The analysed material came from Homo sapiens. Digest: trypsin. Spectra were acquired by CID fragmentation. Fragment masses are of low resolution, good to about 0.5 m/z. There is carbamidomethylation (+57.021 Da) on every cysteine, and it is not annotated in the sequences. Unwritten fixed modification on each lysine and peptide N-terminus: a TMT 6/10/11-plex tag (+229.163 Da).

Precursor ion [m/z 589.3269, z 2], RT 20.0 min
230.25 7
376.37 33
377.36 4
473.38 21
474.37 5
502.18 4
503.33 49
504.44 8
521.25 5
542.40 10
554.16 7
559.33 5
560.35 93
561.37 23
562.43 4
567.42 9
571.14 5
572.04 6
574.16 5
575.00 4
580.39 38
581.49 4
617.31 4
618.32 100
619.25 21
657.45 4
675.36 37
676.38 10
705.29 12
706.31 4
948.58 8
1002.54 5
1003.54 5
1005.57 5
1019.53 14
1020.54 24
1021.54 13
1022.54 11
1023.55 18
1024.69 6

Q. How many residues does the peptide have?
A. Residues: 7.

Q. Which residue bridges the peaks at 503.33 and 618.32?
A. The gap amounts to 114.99; the matching residue is aspartate (D) at residue mass 115.03.

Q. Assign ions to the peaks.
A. 376.37 = y(1); 473.38 = y(2); 560.35 = y(3); 675.36 = y(4); 503.33 = b(3); 618.32 = b(4); 705.29 = b(5); 542.40 = y(3)-18; 657.45 = y(4)-18; 580.39 = prec-18(2+); 377.36 = y(1) isotope; 474.37 = y(2) isotope; 504.44 = b(3) isotope; 561.37 = y(3) isotope; 619.25 = b(4) isotope; 676.38 = y(4) isotope; 706.31 = b(5) isotope

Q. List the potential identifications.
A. GTDDSPK
Reliability: secure, 98%

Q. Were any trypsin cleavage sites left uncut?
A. Missed sites: 0.

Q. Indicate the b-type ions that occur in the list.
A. b3, b4 and b5.

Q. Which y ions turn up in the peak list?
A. y1, y2, y3 and y4.